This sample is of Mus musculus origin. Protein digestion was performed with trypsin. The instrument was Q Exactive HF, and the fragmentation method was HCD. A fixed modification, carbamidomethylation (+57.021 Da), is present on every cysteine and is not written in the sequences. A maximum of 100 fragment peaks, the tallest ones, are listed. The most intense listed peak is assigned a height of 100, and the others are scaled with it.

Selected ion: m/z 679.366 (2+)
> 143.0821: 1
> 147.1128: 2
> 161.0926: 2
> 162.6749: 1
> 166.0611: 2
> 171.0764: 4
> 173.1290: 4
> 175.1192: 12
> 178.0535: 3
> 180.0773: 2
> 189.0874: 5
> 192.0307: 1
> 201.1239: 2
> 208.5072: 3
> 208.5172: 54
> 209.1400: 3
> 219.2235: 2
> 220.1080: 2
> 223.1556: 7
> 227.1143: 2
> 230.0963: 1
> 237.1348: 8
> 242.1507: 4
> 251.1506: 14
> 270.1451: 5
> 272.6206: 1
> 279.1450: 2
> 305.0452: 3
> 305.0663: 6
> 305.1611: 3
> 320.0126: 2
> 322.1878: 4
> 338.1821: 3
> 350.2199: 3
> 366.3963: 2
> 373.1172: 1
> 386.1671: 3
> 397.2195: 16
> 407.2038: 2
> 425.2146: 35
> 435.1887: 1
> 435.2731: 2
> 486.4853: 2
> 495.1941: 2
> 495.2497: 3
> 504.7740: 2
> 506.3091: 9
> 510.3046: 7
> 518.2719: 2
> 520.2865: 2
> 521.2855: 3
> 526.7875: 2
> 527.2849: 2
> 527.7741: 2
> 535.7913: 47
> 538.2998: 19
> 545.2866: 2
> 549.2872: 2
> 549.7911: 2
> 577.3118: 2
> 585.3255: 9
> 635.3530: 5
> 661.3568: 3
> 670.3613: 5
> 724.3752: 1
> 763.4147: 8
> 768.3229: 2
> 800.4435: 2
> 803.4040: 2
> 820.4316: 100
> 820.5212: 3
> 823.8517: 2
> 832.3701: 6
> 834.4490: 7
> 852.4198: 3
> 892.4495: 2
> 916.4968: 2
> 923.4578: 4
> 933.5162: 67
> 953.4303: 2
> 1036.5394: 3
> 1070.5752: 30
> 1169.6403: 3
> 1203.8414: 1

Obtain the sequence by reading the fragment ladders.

The precursor sits at m/z 679.366 with charge 2+, so the neutral mass is 1356.717 Da.

For the y series, read from the C-terminus and start from water plus a proton (19.018):
y1 175.1192: +156.1014 = R
y2 322.1878: +147.0686 = F
y3 435.2731: +113.0853 = L/I
y4 506.3091: +71.0360 = A
y5 635.3530: +129.0439 = E
y6 763.4147: +128.0617 = Q
y7 820.4316: +57.0169 = G
y8 933.5162: +113.0846 = L/I
y9 1070.5752: +137.0590 = H
y10 1169.6403: +99.0651 = V
From: last y ion; to: whole peptide (MH+); difference: 188.08 = a gap consistent with S + T

Stepping through the b ions from the N-terminus, beginning from a proton (1.007):
b2 189.0874: +188.0801 = a gap consistent with G + M, or S + T
b4 425.2146: +236.1272 = a gap consistent with H + V
b5 538.2998: +113.0852 = L/I
b? 852.4198: +314.1200 = a gap consistent with Q + W
b? 923.4578: +71.0380 = A
b? 1036.5394: +113.0816 = L/I
From the last b ion to the whole peptide (MH+ - H2O): 303.17 = a gap consistent with F + R

These steps get as far as [188.0801]VHLGQEALFR, leaving the gaps open. Read L as L or I.

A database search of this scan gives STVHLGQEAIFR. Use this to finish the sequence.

188.0801 Da is ST, whose residues add up to 188.080.
Total: 1356.715 Da calculated, 1356.717 Da from the precursor.

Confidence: confident, 99%
Annotation:
y1 +R: 175.1192
y2 +F: 322.1878
y3 +I: 435.2731
y4 +A: 506.3091
y5 +E: 635.3530
y6 +Q: 763.4147
y7 +G: 820.4316
y8 +L: 933.5162
y9 +H: 1070.5752
y9^2: 535.7913
y10 +V: 1169.6403
y10^2: 585.3255
b2 +ST: 189.0874
b4 +VH: 425.2146
b5 +L: 538.2998
b8 +GQE: 852.4198
b9 +A: 923.4578
b10 +I: 1036.5394
y2-NH3: 305.1611
y7-NH3: 803.4040
y8-NH3: 916.4968
y9-H2O^2: 526.7875
b2-H2O: 171.0764
b3-H2O: 270.1451
b4-H2O: 407.2038
b5-H2O: 520.2865
b6-H2O: 577.3118
a2: 161.0926
a4: 397.2195
a5: 510.3046
precursor-H2O^2: 670.3613
internal TV-CO: 173.1290
internal TV: 201.1239
internal VH-CO: 209.1400
internal HL-CO: 223.1556
internal VH: 237.1348
internal HL: 251.1506
internal TVH: 338.1821
internal VHL: 350.2199
internal GQEA: 386.1671
y9-H2O^2 13C: 527.2849